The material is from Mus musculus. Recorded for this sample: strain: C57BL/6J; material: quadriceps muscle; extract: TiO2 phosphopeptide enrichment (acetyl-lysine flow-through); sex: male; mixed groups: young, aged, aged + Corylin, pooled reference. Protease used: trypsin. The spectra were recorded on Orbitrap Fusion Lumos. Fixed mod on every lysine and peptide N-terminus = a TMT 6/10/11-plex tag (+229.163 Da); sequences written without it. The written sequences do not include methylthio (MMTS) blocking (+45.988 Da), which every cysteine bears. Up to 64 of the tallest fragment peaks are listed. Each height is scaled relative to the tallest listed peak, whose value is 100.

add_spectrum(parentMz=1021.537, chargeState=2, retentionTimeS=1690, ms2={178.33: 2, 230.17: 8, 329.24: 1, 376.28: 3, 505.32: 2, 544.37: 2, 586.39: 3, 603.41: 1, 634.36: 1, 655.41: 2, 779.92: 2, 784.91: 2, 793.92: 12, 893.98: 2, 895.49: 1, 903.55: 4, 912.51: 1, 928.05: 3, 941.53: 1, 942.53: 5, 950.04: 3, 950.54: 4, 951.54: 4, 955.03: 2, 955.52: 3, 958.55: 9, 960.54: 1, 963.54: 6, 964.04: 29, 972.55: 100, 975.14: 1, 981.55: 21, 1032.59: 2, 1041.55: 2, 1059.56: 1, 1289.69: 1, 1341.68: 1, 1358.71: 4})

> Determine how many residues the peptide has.
12 residues in total.

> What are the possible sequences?
* VTRS[+79.9663]QEELREEK | almost certain

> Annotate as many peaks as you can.
972.55,precursor-H3PO4++
230.17,intact tag
903.55,y5+
1358.71,y9-H3PO4+
586.39,b3+
376.28,y1+
784.91,b11-H3PO4++
655.41,b4-H3PO4+
1032.59,y6+
505.32,y2+
1041.55,b7-H3PO4+
329.24,b1+
1289.69,y8+
634.36,y3+
912.51,b6-H3PO4+